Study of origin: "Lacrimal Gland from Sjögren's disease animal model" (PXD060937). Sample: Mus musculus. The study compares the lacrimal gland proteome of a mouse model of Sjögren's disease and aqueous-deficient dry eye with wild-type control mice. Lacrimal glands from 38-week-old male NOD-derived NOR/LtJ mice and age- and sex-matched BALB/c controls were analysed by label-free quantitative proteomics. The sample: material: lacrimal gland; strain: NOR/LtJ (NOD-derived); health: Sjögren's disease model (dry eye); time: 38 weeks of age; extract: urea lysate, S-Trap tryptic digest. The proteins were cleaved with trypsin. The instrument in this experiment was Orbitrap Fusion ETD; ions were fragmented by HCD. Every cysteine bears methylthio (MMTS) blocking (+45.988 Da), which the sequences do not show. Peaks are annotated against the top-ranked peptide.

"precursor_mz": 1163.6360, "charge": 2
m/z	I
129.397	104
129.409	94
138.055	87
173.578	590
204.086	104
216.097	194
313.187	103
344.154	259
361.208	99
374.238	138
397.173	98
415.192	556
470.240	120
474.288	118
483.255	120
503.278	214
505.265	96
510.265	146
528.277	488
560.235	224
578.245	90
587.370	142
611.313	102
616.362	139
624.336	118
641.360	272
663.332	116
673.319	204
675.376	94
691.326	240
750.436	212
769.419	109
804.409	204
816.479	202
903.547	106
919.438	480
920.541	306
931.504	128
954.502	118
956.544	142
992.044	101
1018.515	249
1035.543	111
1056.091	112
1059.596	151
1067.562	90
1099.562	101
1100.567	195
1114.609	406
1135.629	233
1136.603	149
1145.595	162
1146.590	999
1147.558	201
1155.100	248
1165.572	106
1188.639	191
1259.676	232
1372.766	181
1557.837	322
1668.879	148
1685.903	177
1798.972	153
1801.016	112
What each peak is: b4+ at 415.192, b5+ at 528.277, y14+ at 1557.837, b6+ at 641.360, b3+ at 344.154, precursor-NH3++ at 1155.100, y11+ at 1259.676, y4+ at 503.278, y7+ at 816.479, b2+ at 216.097, y10+ at 1188.639, y12+ at 1372.766, y15+ at 1685.903, y16+ at 1798.972, y9+ at 1059.596, y15-NH3+ at 1668.879, b5-H2O+ at 510.265, y17++ at 956.544, y5+ at 616.362, y3+ at 374.238, y8+ at 931.504, b6-NH3+ at 624.336, b9+ at 954.502, y19++ at 1056.091, b7+ at 769.419, QAL internal at 313.187, y18++ at 992.044
Match: SQQALLQGQLAEKDSLIENLK
Confidence: 99%
Modifications: none; Theoretical neutral mass: 2325.2540 Da; Mass error: +1.5 ppm; Matched intensity: 42%; Backbone bonds with an ion: 15 of 20; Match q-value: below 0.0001; Protein match: General vesicular transport factor p115 (Uso1, Q9Z1Z0); Residues: 744-764; Neutral mass: 2325.257 Da; Order not shown by the fragments: S1-Q2, G8-Q9, S15-L16, N19-K21